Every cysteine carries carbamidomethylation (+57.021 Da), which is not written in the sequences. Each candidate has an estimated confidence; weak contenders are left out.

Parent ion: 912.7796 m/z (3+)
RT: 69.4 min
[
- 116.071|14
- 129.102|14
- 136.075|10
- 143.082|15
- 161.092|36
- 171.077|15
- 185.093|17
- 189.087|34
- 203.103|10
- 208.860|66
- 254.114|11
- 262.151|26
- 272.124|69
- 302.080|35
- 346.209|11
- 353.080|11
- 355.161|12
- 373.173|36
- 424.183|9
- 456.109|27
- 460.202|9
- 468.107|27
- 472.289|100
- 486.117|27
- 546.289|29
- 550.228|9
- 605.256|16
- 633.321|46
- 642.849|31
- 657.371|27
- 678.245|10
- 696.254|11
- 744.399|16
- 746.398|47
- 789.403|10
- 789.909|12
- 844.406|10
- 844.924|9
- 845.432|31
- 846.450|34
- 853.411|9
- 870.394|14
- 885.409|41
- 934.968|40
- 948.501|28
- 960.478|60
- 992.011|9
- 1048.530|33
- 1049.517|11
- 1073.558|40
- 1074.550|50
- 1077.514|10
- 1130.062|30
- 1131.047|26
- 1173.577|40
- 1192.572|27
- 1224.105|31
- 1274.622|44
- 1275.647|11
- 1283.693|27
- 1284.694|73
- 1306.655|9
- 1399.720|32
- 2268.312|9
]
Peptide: STTTSYNLYQSGKLDETTLSAEQAK
ID confidence: very strong
Chemical formula: C116H186N30O46
Theoretical neutral mass: 2735.3137 Da
Matched intensity: 39%
Bonds covered: 13 of 24
Observed mass: 2735.317 Da
Order not shown by the fragments: S1-T2, N7-L8, Y9-Q10, S11-L14, D15-E16, A21-E22, Q23-K25
Identified fragments:
| m/z | ion |
|---|---|
| 272.124 | b3-18 |
| 746.398 | y7 |
| 633.321 | y6 |
| 1274.622 | y23^2+ |
| 1173.577 | y21^2+ |
| 934.968 | y17^2+ |
| 161.092 | a2 |
| 373.173 | b4-18 |
| 189.087 | b2 |
| 1048.530 | y19^2+ |
| 1224.105 | y22^2+ |
| 1130.062 | y20^2+ |
| 546.289 | y5 |
| 948.501 | y9 |
| 1192.572 | y11 |
| 171.077 | b2-18 |
| 129.102 | y1-18 |
| 789.909 | y15^2+ M+1 |
| 346.209 | y3 |
| 136.075 | imm Y |
| 789.403 | y15^2+ |
| 460.202 | b5-18 |
| 844.924 | y16-17^2+ |

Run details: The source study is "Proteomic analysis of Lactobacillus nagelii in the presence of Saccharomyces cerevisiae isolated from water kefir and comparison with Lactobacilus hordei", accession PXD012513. Sample conditions: organism: Liquorilactobacillus hordei; strain: TMW 1.1822; material: whole culture cells; treatment: none (single culture); time: 10 hour; medium: water kefir medium. Digestion was done with trypsin. Measured on Q Exactive HF (HCD).